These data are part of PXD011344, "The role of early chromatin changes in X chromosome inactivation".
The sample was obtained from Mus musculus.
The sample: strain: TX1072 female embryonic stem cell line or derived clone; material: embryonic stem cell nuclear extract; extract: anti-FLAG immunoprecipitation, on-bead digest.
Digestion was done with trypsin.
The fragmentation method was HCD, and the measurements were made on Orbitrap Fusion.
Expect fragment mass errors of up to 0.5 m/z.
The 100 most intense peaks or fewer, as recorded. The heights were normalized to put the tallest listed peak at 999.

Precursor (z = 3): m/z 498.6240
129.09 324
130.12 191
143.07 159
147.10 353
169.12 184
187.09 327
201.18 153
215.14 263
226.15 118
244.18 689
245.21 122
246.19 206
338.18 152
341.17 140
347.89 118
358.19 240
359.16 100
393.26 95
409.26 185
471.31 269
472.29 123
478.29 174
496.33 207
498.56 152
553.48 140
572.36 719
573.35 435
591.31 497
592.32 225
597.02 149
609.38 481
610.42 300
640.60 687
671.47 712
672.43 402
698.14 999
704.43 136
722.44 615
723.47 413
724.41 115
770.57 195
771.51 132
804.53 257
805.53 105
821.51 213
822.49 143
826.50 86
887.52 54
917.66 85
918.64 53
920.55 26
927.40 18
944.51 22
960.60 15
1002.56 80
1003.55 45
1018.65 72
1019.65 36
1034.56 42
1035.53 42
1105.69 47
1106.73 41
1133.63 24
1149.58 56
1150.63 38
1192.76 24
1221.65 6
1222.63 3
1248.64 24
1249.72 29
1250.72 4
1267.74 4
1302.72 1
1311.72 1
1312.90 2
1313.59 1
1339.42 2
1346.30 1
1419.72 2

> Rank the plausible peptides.
VDSSSTIKGILFVK
Confidence: confident

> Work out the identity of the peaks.
147.10: y1
246.19: y2
393.26: y3
804.53: y7
917.66: y8
1018.65: y9
1105.69: y10
553.48: y10²⁺
1192.76: y11
597.02: y11²⁺
640.60: y12²⁺
698.14: y13²⁺
215.14: b2
1248.64: b12
129.09: y1-H2O
187.09: a2
805.53: y7+i
918.64: y8+i
1019.65: y9+i
1106.73: y10+i

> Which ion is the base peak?
The ion at m/z 698.14 is y13²⁺, corresponding to the last 13 residues (DSSSTIKGILFVK), charge 2+.

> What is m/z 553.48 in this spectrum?
Identity of m/z 553.48: y10²⁺ - the last 10 residues (STIKGILFVK), charge 2+.

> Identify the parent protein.
Zinc finger protein 185 (Znf185, Q62394), residues 230 to 243 (not unique: other genes encoding it, 2).

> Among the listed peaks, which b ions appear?
b2 and b12.